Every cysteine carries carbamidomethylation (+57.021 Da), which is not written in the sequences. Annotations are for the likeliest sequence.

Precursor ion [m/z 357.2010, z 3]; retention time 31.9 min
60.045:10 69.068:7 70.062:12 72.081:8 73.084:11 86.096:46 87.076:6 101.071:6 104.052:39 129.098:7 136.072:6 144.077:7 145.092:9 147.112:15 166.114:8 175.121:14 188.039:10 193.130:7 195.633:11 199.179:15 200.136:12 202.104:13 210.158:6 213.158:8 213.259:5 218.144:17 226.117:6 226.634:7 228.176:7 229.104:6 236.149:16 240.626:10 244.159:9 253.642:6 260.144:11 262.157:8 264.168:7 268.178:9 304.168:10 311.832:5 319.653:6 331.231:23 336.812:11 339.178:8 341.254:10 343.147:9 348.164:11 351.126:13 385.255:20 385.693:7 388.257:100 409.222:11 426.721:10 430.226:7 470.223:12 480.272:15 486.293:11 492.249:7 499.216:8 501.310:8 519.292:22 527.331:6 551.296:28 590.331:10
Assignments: y1+ = 147.112 | y3+ = 331.231 | y4+ = 388.257 | y5+ = 519.292 | y6+ = 590.331 | b4+ = 409.222 | b6+ = 551.296 | b9++ = 426.721 | a1+ = 60.045 | imm L/I = 86.096 | imm M = 104.052
Possible sequences:
1. SAHLAAMGIAK	secure
Modifications: none | Monoisotopic mass: 1068.5750 Da | Backbone bonds with an ion: 7 of 10 | Protein: fructokinase (L484_002798, W9SXQ4) | Neutral mass: 1068.581 Da

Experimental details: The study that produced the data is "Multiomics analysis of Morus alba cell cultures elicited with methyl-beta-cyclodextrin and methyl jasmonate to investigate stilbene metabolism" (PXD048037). Derived from Morus alba. Protease used: trypsin. Fragmentation was carried out by CID, with 6550 iFunnel Q-TOF LC/MS as the instrument.